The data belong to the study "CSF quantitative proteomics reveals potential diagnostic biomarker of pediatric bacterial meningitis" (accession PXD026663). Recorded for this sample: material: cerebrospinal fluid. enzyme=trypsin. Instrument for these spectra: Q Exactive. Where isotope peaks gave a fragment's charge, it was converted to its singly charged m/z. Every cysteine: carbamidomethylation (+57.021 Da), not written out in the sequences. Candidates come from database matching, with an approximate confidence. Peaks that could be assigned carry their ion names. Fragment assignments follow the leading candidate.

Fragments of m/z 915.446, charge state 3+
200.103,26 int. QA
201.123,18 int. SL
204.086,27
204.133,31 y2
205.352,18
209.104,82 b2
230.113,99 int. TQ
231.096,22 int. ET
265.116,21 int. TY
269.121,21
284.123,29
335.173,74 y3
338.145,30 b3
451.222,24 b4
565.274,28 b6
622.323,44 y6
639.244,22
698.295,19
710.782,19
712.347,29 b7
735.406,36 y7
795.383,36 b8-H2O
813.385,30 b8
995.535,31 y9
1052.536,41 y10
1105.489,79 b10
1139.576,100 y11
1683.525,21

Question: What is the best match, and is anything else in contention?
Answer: AHELGGFTYETQASLSGPYLTSVMGK (prob. 99%)

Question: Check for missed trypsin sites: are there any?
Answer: No.

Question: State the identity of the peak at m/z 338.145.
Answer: Assignment for m/z 338.145: b3, i.e. the first 3 residues (AHE), charge 1+.